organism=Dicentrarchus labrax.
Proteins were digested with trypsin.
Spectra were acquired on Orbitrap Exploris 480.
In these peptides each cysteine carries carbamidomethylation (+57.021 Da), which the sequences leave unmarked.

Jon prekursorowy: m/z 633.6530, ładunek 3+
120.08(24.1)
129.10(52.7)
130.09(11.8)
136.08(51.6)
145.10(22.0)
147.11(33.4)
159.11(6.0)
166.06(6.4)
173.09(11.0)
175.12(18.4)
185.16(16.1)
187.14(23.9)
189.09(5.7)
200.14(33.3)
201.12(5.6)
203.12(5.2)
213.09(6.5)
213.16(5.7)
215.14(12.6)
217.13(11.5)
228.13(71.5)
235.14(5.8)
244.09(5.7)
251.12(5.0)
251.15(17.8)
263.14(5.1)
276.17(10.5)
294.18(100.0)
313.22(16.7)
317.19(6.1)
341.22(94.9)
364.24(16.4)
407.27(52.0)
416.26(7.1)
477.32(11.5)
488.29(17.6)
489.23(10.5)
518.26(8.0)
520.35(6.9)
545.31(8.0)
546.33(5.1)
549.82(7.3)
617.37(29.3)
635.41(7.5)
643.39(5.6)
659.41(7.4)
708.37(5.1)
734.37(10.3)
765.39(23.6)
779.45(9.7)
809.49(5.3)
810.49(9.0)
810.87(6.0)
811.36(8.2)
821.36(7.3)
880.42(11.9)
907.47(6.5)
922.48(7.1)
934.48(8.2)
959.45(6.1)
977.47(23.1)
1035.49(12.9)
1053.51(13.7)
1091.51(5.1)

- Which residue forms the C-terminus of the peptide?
  Arginine, written R.

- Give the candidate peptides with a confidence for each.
  IHILPSM[Oxidation]NPDGYEVAAR (confident, 99%)

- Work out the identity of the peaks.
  [(136.08, "imm Y"), (765.39, "y7"), (977.47, "y9"), (175.12, "y1"), (251.15, "b2"), (364.24, "b3"), (880.42, "y8"), (477.32, "b4"), (489.23, "y9++"), (545.31, "y5"), (416.26, "y4"), (922.48, "b8"), (317.19, "y3"), (959.45, "y9-H2O"), (643.39, "b6-H2O"), (1091.51, "y10"), (708.37, "y6")]